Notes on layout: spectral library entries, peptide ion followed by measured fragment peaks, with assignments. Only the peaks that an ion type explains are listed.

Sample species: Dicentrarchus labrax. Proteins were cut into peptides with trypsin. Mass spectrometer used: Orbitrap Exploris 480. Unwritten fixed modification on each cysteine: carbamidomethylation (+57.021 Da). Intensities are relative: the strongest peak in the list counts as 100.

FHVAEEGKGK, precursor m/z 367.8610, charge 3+
120.081 50 immonium F
129.102 100 y1-H2O
186.124 22 y2-H2O
195.129 31 y4^2+
204.134 29 y2
250.646 15 y5-H2O^2+
257.139 23 a2
285.134 70 b2
318.838 40 y9^3+
384.203 27 b3
389.251 26 y4
455.241 14 b4
518.294 16 y5
647.337 17 y6
718.374 28 y7
Confidence in the match: almost certain, 99%

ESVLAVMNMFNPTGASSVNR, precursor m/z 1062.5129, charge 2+
120.081 7 immonium F
175.119 11 y1
199.072 7 b2-H2O
217.082 7 b2
284.197 10 internal VLA
289.162 12 y2
298.140 27 b3-H2O
316.150 25 b3
411.223 12 b4-H2O
429.236 10 b4
475.263 9 y4
482.261 33 b5-H2O
500.272 22 b5
562.296 18 y5
581.329 16 b6-H2O
599.343 12 b6
633.333 8 y6
690.354 15 y7
791.404 8 y8
888.454 100 y9
975.466 9 b9
1002.496 52 y10
1149.566 63 y11
1280.607 29 y12
1394.650 56 y13
1508.669 11 y14-NH3
1525.688 87 y14
1624.764 40 y15
1695.807 25 y16
Confidence in the match: almost certain, 99%

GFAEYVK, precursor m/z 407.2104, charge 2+
120.081 91 immonium F
129.102 18 y1-H2O
130.086 9 y1-NH3
136.075 17 immonium Y
147.113 18 y1
177.102 100 a2
201.086 8 internal AE
205.097 16 b2
246.181 13 y2
293.114 4 internal EY
364.150 26 internal AEY
409.243 13 y3
463.220 3 internal AEYV
538.289 9 y4
609.322 49 y5
Confidence in the match: almost certain, 98%

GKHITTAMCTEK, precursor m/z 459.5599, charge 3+
129.102 100 y1-H2O
130.086 34 y1-NH3
133.043 18 immonium C(cam)
147.113 50 y1
186.123 13 b2
223.156 18 internal HI-CO
251.150 22 internal HI
258.144 12 y2-H2O
305.171 15 b3-H2O
323.185 13 b3
346.196 11 b7-H2O^2+
377.205 23 y3
419.241 94 b4-NH3
436.269 13 b4
537.231 69 y4
668.275 64 y5
709.410 13 b7
739.310 37 y6
840.354 20 y7
Confidence in the match: almost certain, 99%

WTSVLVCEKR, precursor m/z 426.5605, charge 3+
159.092 100 immonium W
159.113 25 internal SV-CO
161.092 7 internal TS-CO
175.119 26 y1
185.164 16 internal VL-CO
187.107 17 internal SV
189.086 10 internal TS
213.159 8 internal VL
260.138 8 a2
270.146 14 internal TSV-H2O
288.156 8 internal TSV
296.646 13 y4^2+
303.213 20 y2
346.180 15 y5^2+
402.722 22 y6^2+
420.887 9 precursor-NH3^3+
432.256 14 y3
452.255 14 y7^2+
495.772 17 y8^2+
546.295 11 y9^2+
592.286 73 y4
691.354 63 y5
804.439 56 y6
903.508 10 y7
Confidence in the match: almost certain, 99%